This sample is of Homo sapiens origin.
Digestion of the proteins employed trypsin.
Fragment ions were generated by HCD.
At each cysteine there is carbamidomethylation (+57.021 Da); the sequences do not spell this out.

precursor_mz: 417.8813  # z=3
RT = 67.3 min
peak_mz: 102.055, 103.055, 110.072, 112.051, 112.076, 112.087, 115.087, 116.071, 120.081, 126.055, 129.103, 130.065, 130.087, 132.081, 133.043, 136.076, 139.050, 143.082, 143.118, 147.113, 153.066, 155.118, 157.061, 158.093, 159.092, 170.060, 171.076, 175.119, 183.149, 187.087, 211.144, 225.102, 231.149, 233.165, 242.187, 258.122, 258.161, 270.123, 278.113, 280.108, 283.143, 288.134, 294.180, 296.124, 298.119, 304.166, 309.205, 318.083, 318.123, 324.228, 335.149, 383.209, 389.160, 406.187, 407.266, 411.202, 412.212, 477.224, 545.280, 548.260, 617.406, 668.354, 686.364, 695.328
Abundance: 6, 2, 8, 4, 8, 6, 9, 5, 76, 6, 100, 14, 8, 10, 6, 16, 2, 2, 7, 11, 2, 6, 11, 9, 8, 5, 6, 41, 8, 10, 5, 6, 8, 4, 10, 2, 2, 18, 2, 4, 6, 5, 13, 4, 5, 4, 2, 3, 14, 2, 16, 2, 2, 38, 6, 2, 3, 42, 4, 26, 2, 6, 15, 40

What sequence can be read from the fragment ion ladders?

The precursor sits at m/z 417.8813 with charge 3+, so the neutral mass is 1250.622 Da.

y ions, from the C-terminus, starting at water plus a proton (19.018):
y1 175.119: +156.101 = R
y2 335.149: +160.030 = C(+57.02)
y3 406.187: +71.038 = A
y4 477.224: +71.037 = A
y5 548.260: +71.036 = A
y6 695.328: +147.068 = F
MH+ exceeds the last y ion by 556.30, corresponding to a gap that this step does not resolve

Combined: <gap 556.30>FAAACR. These steps give only the mass of each gap.

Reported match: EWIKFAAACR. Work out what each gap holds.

556.30 Da is EWIK, whose residues add up to 556.301.
Whole peptide: calculated 1250.623 Da, measured 1250.622.

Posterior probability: 99%
Marked peaks: 102.06 (a1), 112.09 (Imm-R-NH3), 115.09 (int(AA-CO)), 120.08 (Imm-F), 133.04 (Imm-C(cam)), 143.08 (int(AA)), 158.09 (y1-NH3), 159.09 (Imm-W), 175.12 (y1), 242.19 (int(IK)), 288.13 (a2), 298.12 (b2-H2O), 318.12 (y2-NH3), 335.15 (y2), 389.16 (y3-NH3), 406.19 (y3), 411.20 (b3-H2O), 412.21 (y7++), 477.22 (y4), 548.26 (y5), 686.36 (b5-H2O), 695.33 (y6)